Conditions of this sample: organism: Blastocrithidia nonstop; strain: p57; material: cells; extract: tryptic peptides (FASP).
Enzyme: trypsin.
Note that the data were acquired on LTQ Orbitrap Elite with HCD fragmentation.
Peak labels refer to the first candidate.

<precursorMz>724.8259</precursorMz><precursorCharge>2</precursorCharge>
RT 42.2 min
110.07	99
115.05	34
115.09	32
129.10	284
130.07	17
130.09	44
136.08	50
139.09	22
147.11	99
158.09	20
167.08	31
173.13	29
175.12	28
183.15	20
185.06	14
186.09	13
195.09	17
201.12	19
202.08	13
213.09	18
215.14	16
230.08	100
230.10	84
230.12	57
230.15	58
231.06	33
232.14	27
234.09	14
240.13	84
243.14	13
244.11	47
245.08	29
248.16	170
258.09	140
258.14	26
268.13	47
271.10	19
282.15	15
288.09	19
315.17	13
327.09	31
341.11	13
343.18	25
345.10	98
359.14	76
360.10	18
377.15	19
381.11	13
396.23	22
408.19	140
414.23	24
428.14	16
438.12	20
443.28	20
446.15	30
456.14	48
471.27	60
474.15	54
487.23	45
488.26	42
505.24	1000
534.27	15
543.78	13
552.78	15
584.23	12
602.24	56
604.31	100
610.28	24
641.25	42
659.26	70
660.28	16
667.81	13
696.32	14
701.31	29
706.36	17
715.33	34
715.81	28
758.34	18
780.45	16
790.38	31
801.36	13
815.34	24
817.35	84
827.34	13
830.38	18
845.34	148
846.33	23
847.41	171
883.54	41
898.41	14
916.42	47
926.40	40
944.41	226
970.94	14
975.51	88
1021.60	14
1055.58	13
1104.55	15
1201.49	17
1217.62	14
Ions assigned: {"y1": 147.11, "y2": 248.16, "y3": 408.19, "y4": 505.24, "y5": 604.31, "y7": 847.41, "y8": 975.51, "y8 2+": 488.26, "y9": 1104.55, "y9 2+": 552.78, "y11 2+": 667.81, "y12 2+": 696.32, "b2": 115.05, "b3": 230.08, "b4": 345.10, "b5": 474.15, "b6": 602.24, "b7": 659.26, "b8": 845.34, "b9": 944.41, "b11": 1201.49, "y1-H2O": 129.10, "y1-NH3": 130.09, "y2-H2O": 230.15, "y4-H2O": 487.23, "y7-NH3": 830.38, "y9-H2O 2+": 543.78, "b4-H2O": 327.09, "b5-H2O": 456.14, "b6-H2O": 584.23, "b7-H2O": 641.25, "b9-H2O": 926.40, "a3": 202.08, "a5": 446.15, "a8": 817.35, "a9": 916.42, "int. PC[+57.0215]-CO": 230.10, "int. DD": 231.06, "int. GW": 244.11, "int. DE": 245.08, "int. PC[+57.0215]": 258.09, "int. GDD": 288.09, "int. EKG": 315.17, "int. GWV": 343.18, "int. PC[+57.0215]T": 359.14, "int. DDE": 360.10, "int. KGWV": 471.27}
Plausible peptides:
  GGDDEKGWVPC[+57.0215]TK (prob. 0.99)
Calculated monoisotopic mass: 1447.6402 Da | Precursor error: -2.0 ppm | Share of listed intensity explained: 76% | Cleavages seen: 12 of 12 | Precursor neutral mass: 1447.637 Da | Order not fixed by the main ion series: none